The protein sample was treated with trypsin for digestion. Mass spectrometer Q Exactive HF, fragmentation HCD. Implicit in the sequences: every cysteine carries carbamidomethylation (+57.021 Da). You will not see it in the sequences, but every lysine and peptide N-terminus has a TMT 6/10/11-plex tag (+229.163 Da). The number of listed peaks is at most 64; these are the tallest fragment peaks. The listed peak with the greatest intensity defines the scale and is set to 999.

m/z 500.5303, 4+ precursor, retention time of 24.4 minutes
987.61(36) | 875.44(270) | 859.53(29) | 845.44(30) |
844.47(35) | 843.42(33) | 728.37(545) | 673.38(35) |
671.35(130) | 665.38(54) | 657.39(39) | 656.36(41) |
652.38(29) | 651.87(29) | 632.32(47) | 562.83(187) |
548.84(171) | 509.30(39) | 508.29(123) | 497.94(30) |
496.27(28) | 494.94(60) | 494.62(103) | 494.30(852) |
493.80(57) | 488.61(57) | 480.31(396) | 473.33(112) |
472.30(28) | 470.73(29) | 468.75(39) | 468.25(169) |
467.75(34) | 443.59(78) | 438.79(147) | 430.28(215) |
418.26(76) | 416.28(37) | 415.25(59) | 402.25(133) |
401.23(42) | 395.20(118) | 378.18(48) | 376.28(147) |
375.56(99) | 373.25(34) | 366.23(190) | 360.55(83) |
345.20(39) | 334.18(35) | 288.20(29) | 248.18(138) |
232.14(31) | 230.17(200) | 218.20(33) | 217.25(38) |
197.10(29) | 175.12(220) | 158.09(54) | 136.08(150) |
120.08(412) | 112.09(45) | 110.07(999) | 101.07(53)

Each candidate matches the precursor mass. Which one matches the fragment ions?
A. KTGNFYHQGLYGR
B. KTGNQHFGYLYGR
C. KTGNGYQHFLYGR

B fits best. Match counts for b and y ions: 8 for A, 15 for B and 8 for C.

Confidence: 99%
Assigned peaks:
y1: 175.12
y2: 232.14
y3: 395.20
y4: 508.29
y5: 671.35
y6: 728.37
y7: 875.44
b3++: 373.25
b4++: 430.28
b5: 987.61
b5++: 494.30
b6++: 562.83
b6+++: 375.56
b8+++: 443.59
b9+++: 497.94
y1-NH3: 158.09
y3-NH3: 378.18
parent-NH3++++: 496.27
GYL internal: 334.18
Imm-Q: 101.07
Imm-H: 110.07
Imm-R-NH3: 112.09
Imm-F: 120.08
Imm-Y: 136.08
cleaved tag: 230.17